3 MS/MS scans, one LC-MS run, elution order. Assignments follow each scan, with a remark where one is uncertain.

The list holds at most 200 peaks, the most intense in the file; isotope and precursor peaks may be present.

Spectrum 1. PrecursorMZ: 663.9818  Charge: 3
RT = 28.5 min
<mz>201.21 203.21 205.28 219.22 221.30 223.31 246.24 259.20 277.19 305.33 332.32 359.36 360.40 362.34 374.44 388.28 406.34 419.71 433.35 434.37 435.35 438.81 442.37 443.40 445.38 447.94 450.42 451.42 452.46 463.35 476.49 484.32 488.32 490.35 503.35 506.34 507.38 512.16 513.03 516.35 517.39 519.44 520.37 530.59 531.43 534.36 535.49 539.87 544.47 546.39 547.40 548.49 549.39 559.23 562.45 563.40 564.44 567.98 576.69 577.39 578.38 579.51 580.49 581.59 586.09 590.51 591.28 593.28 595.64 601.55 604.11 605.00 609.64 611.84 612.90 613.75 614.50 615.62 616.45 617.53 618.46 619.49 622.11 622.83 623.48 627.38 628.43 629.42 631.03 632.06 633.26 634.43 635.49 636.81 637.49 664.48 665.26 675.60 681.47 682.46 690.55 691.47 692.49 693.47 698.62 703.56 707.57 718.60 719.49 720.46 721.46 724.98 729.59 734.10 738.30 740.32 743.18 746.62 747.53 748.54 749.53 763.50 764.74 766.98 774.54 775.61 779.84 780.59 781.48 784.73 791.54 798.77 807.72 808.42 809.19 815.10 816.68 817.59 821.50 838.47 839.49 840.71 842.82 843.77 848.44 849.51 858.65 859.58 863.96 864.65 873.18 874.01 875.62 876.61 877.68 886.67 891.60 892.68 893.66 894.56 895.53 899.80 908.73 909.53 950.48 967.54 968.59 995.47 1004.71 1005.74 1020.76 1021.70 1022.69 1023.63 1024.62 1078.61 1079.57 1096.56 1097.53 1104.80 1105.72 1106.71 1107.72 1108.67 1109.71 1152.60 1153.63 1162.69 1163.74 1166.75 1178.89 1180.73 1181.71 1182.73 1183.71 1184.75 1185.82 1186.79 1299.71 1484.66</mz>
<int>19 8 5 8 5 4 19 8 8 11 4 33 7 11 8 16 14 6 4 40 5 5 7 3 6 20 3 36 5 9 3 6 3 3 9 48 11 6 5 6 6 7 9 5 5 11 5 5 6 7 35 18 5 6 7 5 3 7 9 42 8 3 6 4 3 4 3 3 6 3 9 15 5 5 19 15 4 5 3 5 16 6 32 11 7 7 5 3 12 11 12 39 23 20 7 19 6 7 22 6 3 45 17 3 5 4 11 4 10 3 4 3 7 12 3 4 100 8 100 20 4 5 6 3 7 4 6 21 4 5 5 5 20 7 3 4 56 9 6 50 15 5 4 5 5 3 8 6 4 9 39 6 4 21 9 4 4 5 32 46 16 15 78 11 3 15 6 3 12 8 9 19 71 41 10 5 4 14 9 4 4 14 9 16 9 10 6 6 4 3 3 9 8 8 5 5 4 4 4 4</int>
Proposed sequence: [iTRAQ8plex]-GTGGGLM[Oxidation]EEM[Dioxidation]NAMLAR (50%) or [iTRAQ8plex]-GTGGGLM[Oxidation]EEMNAM[Dioxidation]LAR (35%)
The site of the modification is ambiguous.
Neutral mass: 1988.924 Da
Identified fragments (best match):
mz,ion
246.24,y2
359.36,y3
490.35,y4
838.47,y7
967.54,y8
484.32,y8^2+
1096.56,y9
622.11,y10^2+
707.57,y12^2+
362.34,b1
463.35,b2
520.37,b3
577.39,b4
634.43,b5
747.53,b6
894.56,b7
1152.60,b9
816.68,b13^2+
873.18,b14^2+
908.73,b15^2+
445.38,b2-18
876.61,b7-18
719.49,a6
503.35,b8-18^2+ or b3-17
360.40,y3 iso1
578.38,b4 iso1
748.54,b6 iso1
839.49,y7 iso1
877.68,b7-18 iso1
895.53,b7 iso1
968.59,y8 iso1
1097.53,y9 iso1
1153.63,b9 iso1

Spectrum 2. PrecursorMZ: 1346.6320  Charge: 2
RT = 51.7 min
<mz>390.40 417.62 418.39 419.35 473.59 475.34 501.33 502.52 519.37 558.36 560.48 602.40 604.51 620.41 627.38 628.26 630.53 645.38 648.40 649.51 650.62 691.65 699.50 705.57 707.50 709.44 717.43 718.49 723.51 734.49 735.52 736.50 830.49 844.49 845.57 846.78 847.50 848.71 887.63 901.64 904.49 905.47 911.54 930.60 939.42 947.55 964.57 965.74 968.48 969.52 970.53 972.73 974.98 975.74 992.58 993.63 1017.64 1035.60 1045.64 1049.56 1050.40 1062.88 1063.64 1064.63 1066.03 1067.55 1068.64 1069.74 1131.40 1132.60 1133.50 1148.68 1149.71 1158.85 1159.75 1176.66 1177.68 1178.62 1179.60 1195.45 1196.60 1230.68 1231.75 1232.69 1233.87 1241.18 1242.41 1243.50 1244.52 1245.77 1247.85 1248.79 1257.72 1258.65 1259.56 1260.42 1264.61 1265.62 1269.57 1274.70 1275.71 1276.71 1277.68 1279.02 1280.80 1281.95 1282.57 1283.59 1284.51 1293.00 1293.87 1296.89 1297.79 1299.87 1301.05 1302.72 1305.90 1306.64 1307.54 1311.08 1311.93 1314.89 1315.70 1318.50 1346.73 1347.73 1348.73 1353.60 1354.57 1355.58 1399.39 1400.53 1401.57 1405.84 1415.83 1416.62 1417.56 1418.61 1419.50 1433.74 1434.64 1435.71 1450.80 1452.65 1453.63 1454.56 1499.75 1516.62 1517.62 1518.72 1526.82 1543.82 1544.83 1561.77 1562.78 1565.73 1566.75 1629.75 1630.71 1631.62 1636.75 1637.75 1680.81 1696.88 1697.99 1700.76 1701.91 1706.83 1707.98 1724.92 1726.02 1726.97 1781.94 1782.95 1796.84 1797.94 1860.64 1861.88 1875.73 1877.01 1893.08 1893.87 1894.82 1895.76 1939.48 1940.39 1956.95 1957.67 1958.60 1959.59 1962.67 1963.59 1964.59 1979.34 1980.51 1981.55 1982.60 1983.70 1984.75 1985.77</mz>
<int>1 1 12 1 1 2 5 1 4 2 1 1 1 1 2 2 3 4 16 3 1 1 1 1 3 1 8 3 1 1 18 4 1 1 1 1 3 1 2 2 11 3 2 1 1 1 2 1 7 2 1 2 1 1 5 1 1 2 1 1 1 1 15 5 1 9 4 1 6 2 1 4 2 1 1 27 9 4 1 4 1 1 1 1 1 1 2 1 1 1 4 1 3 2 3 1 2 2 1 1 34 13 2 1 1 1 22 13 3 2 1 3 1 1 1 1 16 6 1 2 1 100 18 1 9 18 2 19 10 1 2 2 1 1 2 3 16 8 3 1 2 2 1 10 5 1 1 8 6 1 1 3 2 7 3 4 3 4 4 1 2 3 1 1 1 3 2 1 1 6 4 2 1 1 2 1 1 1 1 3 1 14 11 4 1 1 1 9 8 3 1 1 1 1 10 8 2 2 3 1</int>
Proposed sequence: [iTRAQ8plex]-LTESPC[Carbamidomethyl]ALVASQYGW[Oxidation]SGNM[Oxidation]ER (85%)
Chemical formula: C107[13C]7H178N31[15N]O39S2
Precursor error: -3.0 ppm
Explained intensity: 39%
Neutral mass: 2691.249 Da
Identified fragments:
mz,ion
968.48,y8
1131.40,y9
1259.56,y10
1417.56,y12
1516.62,y13
1629.75,y14
1700.76,y15
1957.67,y17
418.39,b1
519.37,b2
648.40,b3
735.52,b4
992.58,b6
1063.64,b7
1176.66,b8
1275.71,b9
1561.77,b12
1724.92,b13
501.33,b2-18
717.43,b4-18
1257.72,b9-18
1415.83,b11-18
1543.82,b12-18
707.50,a4
1035.60,a7
1148.68,a8
1247.85,a9
419.35,b1 iso1
502.52,b2-18 iso1
649.51,b3 iso1
718.49,b4-18 iso1
736.50,b4 iso1
969.52,y8 iso1
993.63,b6 iso1
1064.63,b7 iso1
1132.60,y9 iso1
1177.68,b8 iso1
1258.65,b9-18 iso1
1260.42,y10 iso1
1276.71,b9 iso1
1418.61,y12 iso1
1517.62,y13 iso1
1562.78,b12 iso1
1630.71,y14 iso1
1701.91,y15 iso1
1726.02,b13 iso1
1958.60,y17 iso1

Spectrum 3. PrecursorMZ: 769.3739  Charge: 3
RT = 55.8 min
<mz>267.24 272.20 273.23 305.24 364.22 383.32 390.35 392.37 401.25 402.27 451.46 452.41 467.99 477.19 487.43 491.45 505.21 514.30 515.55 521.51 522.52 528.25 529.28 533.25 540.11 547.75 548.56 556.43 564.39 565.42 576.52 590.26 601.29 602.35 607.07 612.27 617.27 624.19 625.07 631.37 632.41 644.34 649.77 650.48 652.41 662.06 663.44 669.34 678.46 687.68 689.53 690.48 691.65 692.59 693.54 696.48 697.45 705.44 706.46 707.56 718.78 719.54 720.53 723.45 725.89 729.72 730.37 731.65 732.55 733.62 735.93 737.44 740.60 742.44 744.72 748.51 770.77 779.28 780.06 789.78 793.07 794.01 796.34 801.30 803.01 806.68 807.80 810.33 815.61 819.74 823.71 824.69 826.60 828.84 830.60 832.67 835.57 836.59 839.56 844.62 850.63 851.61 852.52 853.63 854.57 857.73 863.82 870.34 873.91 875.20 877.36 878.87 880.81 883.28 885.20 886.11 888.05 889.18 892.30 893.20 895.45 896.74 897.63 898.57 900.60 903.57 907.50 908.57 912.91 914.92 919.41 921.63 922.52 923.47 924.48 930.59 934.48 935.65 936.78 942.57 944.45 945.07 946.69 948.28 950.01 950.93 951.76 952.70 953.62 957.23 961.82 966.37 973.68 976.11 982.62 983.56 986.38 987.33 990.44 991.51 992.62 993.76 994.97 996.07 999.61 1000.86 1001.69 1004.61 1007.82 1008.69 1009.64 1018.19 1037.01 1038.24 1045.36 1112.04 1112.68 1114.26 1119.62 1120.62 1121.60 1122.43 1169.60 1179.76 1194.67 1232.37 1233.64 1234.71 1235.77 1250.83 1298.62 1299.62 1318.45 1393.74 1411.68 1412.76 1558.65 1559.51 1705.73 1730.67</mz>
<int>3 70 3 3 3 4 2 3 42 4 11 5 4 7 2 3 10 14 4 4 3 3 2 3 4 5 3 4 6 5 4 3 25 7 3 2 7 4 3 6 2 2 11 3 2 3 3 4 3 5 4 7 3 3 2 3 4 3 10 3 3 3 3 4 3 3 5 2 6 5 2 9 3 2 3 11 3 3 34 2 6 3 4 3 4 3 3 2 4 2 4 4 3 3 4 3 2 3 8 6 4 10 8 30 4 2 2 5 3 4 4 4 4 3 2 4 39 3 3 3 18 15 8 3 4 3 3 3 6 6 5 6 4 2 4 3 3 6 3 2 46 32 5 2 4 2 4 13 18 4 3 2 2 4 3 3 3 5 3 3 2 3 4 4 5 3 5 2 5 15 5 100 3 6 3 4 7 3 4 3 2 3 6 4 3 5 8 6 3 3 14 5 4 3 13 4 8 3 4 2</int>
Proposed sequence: [iTRAQ8plex]-SLW[Dioxidation]QTC[Carbamidomethyl]GELM[Oxidation]FSLEPR (85%)
Chemical formula: C93[13C]7H156N25[15N]O32S2
Precursor error: -1.2 ppm
Explained intensity: 46%
Neutral mass: 2305.100 Da
Identified fragments:
mz,ion
272.20,y2
401.25,y3
514.30,y4
601.29,y5
748.51,y6
895.45,y7
1194.67,y10
723.45,b3
851.61,b4
1169.60,b7
1298.62,b8
649.77,b8^2+
1411.68,b9
706.46,b9^2+
1558.65,b10
780.06,b10^2+
1705.73,b11
853.63,b11^2+
896.74,b12^2+
953.62,b13^2+
1018.19,b14^2+
888.05,b12-18^2+
944.45,b13-18^2+
505.21,b2 or y8^2+
402.27,y3 iso1
602.35,y5 iso1
1299.62,b8 iso1
1412.76,b9 iso1
1559.51,b10 iso1

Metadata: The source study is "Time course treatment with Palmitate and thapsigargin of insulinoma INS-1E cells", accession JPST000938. Sample: Rattus rattus. Conditions of this sample: material: INS-1E insulinoma cells; strain: INS-1E. Cleavage enzyme: trypsin. Precursors were fragmented using CID; instrument: LTQ Orbitrap Velos. Fragments were measured at unit resolution, so match them within 0.5 m/z.